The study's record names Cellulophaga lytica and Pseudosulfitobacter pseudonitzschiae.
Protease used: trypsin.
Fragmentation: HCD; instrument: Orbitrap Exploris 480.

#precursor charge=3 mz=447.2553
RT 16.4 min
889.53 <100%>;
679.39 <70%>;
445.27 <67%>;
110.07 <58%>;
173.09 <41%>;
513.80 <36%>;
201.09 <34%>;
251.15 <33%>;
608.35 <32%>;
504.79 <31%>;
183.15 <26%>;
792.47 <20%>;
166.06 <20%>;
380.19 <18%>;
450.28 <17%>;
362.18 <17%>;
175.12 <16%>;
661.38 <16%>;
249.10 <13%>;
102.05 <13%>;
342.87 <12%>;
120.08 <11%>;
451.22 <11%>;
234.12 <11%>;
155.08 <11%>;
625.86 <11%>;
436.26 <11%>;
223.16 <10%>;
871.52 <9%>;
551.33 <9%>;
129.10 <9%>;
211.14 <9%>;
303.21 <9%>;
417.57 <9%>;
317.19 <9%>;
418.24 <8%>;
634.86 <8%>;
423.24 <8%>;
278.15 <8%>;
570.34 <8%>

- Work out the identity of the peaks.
  175.12 -> y(1), 303.21 -> y(2), 450.28 -> y(3), 551.33 -> y(4), 608.35 -> y(5), 679.39 -> y(6), 792.47 -> y(7), 889.53 -> y(8), 445.27 -> y(8)²⁺, 513.80 -> y(9)²⁺, 342.87 -> y(9)³⁺, 570.34 -> y(10)²⁺, 634.86 -> y(11)²⁺, 201.09 -> b(2), 451.22 -> b(4), 871.52 -> y(8)-H2O, 436.26 -> y(8)-H2O²⁺, 504.79 -> y(9)-H2O²⁺, 625.86 -> y(11)-H2O²⁺, 173.09 -> a(2), 423.24 -> a(4), 183.15 -> int(PI-CO), 211.14 -> int(PI), 223.16 -> int(IH-CO), 251.15 -> int(IH), 362.18 -> int(EIH-H2O), 380.19 -> int(EIH), 102.05 -> immonium E, 110.07 -> immonium H, 120.08 -> immonium F

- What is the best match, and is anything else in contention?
  AEIHPIAGTFKR - confident, 99%